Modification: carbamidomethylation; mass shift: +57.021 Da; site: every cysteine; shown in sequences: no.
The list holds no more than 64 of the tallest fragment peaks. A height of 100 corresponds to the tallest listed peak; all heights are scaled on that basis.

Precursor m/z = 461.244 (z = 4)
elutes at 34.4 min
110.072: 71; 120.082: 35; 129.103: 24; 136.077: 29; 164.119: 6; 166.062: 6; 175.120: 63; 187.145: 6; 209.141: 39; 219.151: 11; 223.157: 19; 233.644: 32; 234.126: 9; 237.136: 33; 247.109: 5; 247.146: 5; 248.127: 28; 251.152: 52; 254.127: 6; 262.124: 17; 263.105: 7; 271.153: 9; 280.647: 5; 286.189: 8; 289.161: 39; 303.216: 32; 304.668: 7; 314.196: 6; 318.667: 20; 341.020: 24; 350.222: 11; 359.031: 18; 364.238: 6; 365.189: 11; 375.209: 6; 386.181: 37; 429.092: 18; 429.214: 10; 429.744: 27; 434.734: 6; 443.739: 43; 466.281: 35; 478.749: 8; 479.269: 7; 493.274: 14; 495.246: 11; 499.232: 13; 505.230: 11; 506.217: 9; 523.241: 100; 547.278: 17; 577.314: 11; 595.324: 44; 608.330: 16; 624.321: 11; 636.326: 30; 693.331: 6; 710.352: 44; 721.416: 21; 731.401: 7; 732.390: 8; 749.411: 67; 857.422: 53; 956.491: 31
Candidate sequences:
1) NRN[Deamidated]HLLHVFDEYKR, 95%
Bond coverage: 12 of 13; Source protein: Annexin A4 (ANXA4, P09525); Species: Homo sapiens
Fragment ions:
mz,ion
523.241,b4
110.072,H immonium
749.411,b6
175.120,y1
857.422,y6
251.152,int HL
710.352,y5
595.324,y4
443.739,b7^2+
289.161,y4-H2O^2+
209.141,int HV-CO
386.181,b3
120.082,F immonium
466.281,y3
237.136,int HV
233.644,y3^2+
303.216,y2
956.491,y7
636.326,b5
136.077,Y immonium
721.416,a6
318.667,b5^2+
223.157,int HL-CO
547.278,y8^2+
262.124,b4^2+
608.330,a5
493.274,b8^2+
499.232,int HVFD
219.151,int VF-CO
505.230,b4-H2O
495.246,a4
365.189,y8^3+
624.321,b10^2+
350.222,int LHV
577.314,y4-H2O
429.214,y6^2+
506.217,b4-NH3
271.153,b2
732.390,b6-NH3
478.749,y7^2+
286.189,y2-NH3
731.401,b6-H2O
263.105,int FD
434.734,b7-H2O^2+
364.238,int HLL
254.127,b2-NH3
693.331,y5-NH3
375.209,b6^2+
247.146,int VF

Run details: Organism: Homo sapiens. Protease: trypsin. Fragmentation by HCD.